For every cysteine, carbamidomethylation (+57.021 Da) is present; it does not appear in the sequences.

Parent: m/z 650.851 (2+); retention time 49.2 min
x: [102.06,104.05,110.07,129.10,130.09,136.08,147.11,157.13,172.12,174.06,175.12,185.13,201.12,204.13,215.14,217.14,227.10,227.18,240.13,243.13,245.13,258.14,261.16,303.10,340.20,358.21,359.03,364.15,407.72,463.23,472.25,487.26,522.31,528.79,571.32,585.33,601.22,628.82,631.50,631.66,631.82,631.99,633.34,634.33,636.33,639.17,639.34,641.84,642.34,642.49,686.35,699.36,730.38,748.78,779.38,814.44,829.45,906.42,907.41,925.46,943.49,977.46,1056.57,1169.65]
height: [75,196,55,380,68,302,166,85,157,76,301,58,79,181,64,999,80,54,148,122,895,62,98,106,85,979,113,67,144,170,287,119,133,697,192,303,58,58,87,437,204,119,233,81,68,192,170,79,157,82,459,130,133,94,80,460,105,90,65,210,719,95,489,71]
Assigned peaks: y(1) 147.11, y(2) 204.13, y(3) 261.16, y(5) 472.25, y(6) 571.32, y(7) 686.35, y(8) 814.44, y(8)²⁺ 407.72, y(10) 1056.57, y(10)²⁺ 528.79, y(11) 1169.65, y(11)²⁺ 585.33, b(2) 245.13, b(4) 487.26, b(6) 730.38, b(7) 829.45, b(8) 943.49, y(1)-H2O 129.10, y(1)-NH3 130.09, y(4)-H2O 340.20, a(2) 217.14, precursor-H2O²⁺ 641.84, precursor-NH3²⁺ 642.34, int LE-CO 215.14, int LL 227.18, int EK-H2O 240.13, int LE 243.13, int EK 258.14, immonium E 102.06, immonium M 104.05
Likeliest peptide: MLLEKDVNPGGK, high
Matched intensity: 60%; Species: Homo sapiens; Order not shown by the fragments: L3-E4

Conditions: Biological source: Homo sapiens. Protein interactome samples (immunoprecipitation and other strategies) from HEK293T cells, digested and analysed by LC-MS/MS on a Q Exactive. The sample: strain: HEK293T; material: cells. Fragment ions were generated by HCD.